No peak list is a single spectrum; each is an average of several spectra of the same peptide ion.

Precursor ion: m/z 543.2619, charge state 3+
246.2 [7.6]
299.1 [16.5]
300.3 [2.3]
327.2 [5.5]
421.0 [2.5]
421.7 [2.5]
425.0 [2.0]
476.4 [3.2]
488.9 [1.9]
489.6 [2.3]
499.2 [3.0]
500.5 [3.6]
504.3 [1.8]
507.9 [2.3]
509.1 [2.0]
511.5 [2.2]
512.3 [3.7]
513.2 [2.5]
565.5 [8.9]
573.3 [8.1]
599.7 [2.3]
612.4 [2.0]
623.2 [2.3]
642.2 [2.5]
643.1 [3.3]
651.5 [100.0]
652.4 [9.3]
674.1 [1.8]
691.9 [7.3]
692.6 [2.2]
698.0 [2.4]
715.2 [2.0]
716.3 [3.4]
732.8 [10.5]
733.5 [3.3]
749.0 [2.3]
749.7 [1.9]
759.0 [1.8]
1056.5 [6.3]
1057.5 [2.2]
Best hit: YYGDLQGLNKDDAR
Conf.: 99%
PTMs: none
From protein: Phosphoglycerate mutase (gpm1, P36623)
Position in protein: 95-108
Taxon: Schizosaccharomyces pombe
Fragment ions: 246.2 [y2], 476.4 [y4], 565.5 [y10++], 623.2 [y11++], 651.5 [y12++], 732.8 [y13++], 327.2 [b2], 499.2 [b4], 612.4 [b5], 691.9 [b12++], 299.1 [a2]

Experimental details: Sampled organism(s): Schizosaccharomyces pombe. The method of fragmentation was CID. Expect fragment mass errors of up to 0.5 m/z.